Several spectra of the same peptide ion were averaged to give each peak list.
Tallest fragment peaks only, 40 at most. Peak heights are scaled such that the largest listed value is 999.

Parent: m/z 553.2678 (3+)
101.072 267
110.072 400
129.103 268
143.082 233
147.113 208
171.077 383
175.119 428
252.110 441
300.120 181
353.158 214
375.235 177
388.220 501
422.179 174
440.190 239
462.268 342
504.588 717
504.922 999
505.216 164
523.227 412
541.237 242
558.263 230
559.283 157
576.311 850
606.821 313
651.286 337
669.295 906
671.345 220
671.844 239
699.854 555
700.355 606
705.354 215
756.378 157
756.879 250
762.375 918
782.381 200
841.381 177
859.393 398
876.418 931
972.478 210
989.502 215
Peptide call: HNTSTQLNGENSTVR 0.99
Bond coverage: 12 of 14
Residues whose order the peaks leave open: H1-N2, T13-V14
Peak annotations: 101.072 -> imm(Q), 110.072 -> imm(H), 175.119 -> y1, 252.110 -> b2, 353.158 -> b3, 375.235 -> y3, 422.179 -> b4-H2O, 440.190 -> b4, 462.268 -> y4, 523.227 -> b5-H2O, 541.237 -> b5, 559.283 -> y10++, 576.311 -> y5, 651.286 -> b6-H2O, 669.295 -> b6, 705.354 -> y6, 762.375 -> y7, 782.381 -> b7, 859.393 -> y8-NH3, 876.418 -> y8, 972.478 -> y9-NH3, 989.502 -> y9

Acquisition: Organism: Escherichia coli. Fragmentation type: HCD.